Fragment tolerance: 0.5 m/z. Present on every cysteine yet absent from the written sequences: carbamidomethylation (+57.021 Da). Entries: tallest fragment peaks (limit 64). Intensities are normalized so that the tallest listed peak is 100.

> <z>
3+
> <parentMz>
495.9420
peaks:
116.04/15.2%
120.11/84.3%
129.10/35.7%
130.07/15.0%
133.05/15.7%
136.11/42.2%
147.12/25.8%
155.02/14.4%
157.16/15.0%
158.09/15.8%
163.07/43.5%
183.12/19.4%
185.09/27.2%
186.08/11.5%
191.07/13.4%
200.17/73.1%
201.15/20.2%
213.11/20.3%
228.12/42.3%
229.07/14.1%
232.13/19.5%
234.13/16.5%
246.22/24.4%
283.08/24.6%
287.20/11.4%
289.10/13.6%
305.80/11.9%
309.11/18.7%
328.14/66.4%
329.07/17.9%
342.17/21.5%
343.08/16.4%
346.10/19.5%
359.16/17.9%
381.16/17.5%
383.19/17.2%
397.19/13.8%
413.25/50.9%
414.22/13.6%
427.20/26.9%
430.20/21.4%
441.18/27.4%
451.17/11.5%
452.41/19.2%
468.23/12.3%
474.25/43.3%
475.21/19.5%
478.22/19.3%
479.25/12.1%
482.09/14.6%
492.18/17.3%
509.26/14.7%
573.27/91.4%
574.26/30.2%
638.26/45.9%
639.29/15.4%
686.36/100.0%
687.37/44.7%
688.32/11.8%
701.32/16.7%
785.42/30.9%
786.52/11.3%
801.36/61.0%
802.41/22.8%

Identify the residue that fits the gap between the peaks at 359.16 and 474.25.
The peaks are 115.09 apart, matching aspartate (D) with residue mass 115.03.

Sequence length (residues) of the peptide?
It contains 13 residues.

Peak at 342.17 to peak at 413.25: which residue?
Taking the difference yields 71.08, in agreement with alanine (A), residue mass 71.04.

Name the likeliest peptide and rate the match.
NINACQVIVDIVK, secure, 99%

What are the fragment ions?
147.12: y1+ | 246.22: y2+ | 359.16: y3+ | 474.25: y4+ | 785.42: y7+ | 228.12: b2+ | 342.17: b3+ | 413.25: b4+ | 701.32: b6+ | 129.10: y1-H2O+ | 200.17: a2+ | 287.20: y5++ or b5++ | 573.27: b5+ or y5+ | 686.36: y12++ or y6+ | 414.22: b4+ isotope | 786.52: y7+ isotope